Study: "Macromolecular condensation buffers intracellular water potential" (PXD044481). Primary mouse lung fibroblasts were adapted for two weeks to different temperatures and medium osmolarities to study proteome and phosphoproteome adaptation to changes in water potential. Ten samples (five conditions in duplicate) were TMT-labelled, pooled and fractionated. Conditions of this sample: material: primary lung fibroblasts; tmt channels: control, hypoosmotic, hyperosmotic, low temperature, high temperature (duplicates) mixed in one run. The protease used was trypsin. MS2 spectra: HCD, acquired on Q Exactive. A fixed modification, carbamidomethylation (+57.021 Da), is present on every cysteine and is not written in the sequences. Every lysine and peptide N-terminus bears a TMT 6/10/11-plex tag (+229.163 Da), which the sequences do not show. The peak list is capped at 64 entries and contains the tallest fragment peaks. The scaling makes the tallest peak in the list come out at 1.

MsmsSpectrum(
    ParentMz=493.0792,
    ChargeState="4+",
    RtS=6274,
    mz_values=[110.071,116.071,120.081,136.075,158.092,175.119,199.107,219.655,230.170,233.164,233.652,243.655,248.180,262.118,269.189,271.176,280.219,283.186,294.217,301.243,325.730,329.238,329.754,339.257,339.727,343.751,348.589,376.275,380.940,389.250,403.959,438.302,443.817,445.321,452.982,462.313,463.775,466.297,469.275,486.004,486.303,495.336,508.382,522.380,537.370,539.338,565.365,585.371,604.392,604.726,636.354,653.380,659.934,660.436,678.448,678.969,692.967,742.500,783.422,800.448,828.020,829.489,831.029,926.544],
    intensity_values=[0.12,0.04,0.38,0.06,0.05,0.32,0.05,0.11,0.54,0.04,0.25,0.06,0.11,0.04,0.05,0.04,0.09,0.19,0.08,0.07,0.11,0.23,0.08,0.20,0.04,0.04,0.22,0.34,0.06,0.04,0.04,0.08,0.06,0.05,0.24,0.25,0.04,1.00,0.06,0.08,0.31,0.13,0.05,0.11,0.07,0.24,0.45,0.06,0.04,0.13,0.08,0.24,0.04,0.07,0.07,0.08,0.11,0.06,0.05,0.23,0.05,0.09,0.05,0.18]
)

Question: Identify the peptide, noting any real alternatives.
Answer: KVKPPFVPTIR (prob. 0.99)

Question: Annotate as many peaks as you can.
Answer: 175.119 [y1+], 389.250 [y3+], 486.303 [y4+], 243.655 [y4++], 585.371 [y5+], 829.489 [y7+], 926.544 [y8+], 463.775 [y8++], 294.217 [b1++], 343.751 [b2++], 522.380 [b3++], 348.589 [b3+++], 380.940 [b4+++], 692.967 [b6++], 462.313 [b6+++], 742.500 [b7++], 495.336 [b7+++], 158.092 [y1-NH3+], 271.176 [y2-NH3+], 469.275 [y4-NH3+], 120.081 [immonium F], 230.170 [intact tag]
Looks chimeric with: VHVIFNYK/3 at m/z 493.30, with 376.275 [y1+], 466.297 [b2+], 539.338 [y2+], 565.365 [b3+], 653.380 [y3+], 678.448 [b4+], 800.448 [y4+]